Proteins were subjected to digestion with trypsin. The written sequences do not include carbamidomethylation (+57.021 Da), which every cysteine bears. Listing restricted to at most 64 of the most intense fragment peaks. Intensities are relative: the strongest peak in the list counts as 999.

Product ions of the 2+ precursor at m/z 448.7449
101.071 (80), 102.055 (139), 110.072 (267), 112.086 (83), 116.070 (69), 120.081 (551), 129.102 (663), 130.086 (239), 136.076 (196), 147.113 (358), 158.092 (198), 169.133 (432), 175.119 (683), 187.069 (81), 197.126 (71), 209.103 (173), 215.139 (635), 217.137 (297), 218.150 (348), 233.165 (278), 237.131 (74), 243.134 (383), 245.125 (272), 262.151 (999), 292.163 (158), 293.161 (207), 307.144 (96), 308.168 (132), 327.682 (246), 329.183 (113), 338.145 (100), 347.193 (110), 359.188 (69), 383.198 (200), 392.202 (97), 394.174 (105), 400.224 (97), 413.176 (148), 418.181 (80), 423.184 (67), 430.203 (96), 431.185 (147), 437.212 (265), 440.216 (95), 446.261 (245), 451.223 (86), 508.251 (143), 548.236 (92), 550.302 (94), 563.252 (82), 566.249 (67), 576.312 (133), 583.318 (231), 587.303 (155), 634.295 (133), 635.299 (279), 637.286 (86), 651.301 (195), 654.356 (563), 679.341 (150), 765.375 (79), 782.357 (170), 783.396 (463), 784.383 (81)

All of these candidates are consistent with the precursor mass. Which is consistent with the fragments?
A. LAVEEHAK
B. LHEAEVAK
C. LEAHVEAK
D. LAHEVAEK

Candidate C, LEAHVEAK. In terms of matched b and y ions, the counts are 5 for A, 7 for B, 13 for C and 7 for D.

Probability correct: 99%
Fragment annotation:
147.113 → y_1 +K
218.150 → y_2 +A
347.193 → y_3 +E
446.261 → y_4 +V
583.318 → y_5 +H
292.163 → y_5(2+)
654.356 → y_6 +A
327.682 → y_6(2+)
783.396 → y_7 +E
392.202 → y_7(2+)
243.134 → b_2 +LE
550.302 → b_5 +AHV
679.341 → b_6 +E
129.102 → y_1-H2O
130.086 → y_1-NH3
329.183 → y_3-H2O
383.198 → y_7-H2O(2+)
215.139 → a_2
338.145 → int. EAH
437.212 → int. EAHV
102.055 → immonium E
110.072 → immonium H